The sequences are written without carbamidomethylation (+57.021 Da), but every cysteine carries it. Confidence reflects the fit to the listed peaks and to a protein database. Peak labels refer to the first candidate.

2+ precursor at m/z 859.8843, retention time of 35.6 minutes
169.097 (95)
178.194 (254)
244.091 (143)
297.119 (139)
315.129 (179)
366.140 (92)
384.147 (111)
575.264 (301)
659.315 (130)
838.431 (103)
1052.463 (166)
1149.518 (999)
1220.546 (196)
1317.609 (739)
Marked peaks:
- y(10)+, 1052.463
- y(11)+ +P, 1149.518
- y(11)++, 575.264
- y(12)+ +A, 1220.546
- y(13)+ +P, 1317.609
- y(13)++, 659.315
- b(2)+ +EN, 244.091
- b(3)+ +A, 315.129
- b(3)-H2O+, 297.119
- b(4)-H2O+, 384.147
- PA internal, 169.097
Candidate: ENASPAPGTTAEEAMSR
Assignment confidence: 0.90
Also possible: -
Mods: none; Molecular formula: C68H111N21O29S; Calculated monoisotopic mass: 1717.7577 Da; Precursor mass error: -2.1 ppm; Matched intensity: 88%; Taxon: Homo sapiens; Order not shown by the fragments: E1-N2, G8-R17

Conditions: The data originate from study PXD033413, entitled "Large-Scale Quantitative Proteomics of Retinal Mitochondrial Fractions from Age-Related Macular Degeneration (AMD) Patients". The sample is from Homo sapiens. Sample conditions: material: retinal pigment epithelium, organelle-enriched fraction; clinical group: early AMD (Minnesota Grading System stage 2). The protease here was trypsin. Run on Orbitrap Fusion Lumos.